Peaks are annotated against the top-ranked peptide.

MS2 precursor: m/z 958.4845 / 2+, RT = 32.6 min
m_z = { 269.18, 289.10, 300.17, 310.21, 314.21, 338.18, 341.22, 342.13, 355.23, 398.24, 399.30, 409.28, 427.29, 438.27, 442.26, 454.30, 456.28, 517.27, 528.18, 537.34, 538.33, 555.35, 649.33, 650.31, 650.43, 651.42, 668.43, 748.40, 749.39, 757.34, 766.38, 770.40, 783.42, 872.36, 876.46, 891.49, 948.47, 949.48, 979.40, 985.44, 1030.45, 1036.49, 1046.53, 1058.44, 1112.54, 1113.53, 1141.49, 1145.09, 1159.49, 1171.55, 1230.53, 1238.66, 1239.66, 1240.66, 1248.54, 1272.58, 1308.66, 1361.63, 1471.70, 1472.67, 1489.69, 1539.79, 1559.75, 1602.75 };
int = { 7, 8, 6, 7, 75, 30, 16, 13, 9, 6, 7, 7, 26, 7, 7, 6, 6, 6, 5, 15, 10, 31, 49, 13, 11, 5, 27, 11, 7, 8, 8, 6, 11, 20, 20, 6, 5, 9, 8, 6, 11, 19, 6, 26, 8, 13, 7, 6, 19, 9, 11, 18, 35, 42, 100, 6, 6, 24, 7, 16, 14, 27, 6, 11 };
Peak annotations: 314.21 is b3, 341.22 is internal VIQ, 355.23 is internal IQL, 398.24 is internal PTAK, 399.30 is a4, 409.28 is b4-H2O, 427.29 is b4, 454.30 is internal LVIQ, 537.34 is b5-H2O, 555.35 is b5, 650.43 is b6-H2O, 668.43 is b6, 770.40 is b14^2, 949.48 is precursor-H2O^2, 979.40 is y8, 1230.53 is y11-H2O, 1248.54 is y11, 1361.63 is y12, 1489.69 is y13, 1539.79 is b14, 1602.75 is y14
Proposed peptide: TLVIQLPTAKEDDDWTA
Certainty: 0.90
Mods: none
Calculated mass: 1914.9575 Da
Mass error: -1.6 ppm
Cleavages seen: 6 of 16
Precursor neutral mass: 1914.954 Da
Cleavage: one end was not made by the enzyme

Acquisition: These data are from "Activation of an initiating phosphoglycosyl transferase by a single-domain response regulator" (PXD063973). Species of origin: Myxococcus xanthus DK 1622. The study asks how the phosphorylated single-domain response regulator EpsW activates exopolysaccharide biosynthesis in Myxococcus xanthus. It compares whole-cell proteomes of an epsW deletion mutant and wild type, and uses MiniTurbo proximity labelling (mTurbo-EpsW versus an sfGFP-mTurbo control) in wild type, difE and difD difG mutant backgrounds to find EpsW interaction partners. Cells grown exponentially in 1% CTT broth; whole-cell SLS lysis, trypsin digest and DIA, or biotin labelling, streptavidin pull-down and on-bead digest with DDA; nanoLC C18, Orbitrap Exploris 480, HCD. Sample details: strain: DK1622 background; material: cells. Digestion: trypsin. Instrument and fragmentation method: Orbitrap Exploris 480, HCD.